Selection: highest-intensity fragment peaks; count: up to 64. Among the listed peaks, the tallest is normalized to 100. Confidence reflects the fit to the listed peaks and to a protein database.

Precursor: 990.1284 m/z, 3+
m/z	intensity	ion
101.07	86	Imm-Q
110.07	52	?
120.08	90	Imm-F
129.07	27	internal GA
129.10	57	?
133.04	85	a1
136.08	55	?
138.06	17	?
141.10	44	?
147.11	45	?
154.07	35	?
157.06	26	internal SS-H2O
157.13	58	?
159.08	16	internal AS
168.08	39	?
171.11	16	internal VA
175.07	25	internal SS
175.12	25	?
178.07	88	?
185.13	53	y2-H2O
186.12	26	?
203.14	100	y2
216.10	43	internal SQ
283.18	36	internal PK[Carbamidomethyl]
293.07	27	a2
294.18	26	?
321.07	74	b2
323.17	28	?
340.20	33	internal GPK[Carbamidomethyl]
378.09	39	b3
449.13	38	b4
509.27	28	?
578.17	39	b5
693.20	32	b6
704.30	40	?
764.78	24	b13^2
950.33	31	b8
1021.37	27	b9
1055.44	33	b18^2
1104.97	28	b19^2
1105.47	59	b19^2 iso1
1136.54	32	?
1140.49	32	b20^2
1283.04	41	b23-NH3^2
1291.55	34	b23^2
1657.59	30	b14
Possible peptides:
1. C[Carbamidomethyl]C[Carbamidomethyl]GAEDKEAC[Carbamidomethyl]FAEEGPK[Carbamidomethyl]LVASSQLALA | 60%
2. C[Carbamidomethyl]C[Carbamidomethyl]GAEDKEAC[Carbamidomethyl]FAEE[Carbamidomethyl]GPKLVASSQLALA | 10%
3. something else | 30%
Positional isomers that this scan does not fully resolve.

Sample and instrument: The biological material was derived from Equus caballus. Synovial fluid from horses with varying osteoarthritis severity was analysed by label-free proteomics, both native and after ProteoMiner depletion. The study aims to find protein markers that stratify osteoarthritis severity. Proteins were cut into peptides with trypsin. Mass spectrometer: Q Exactive.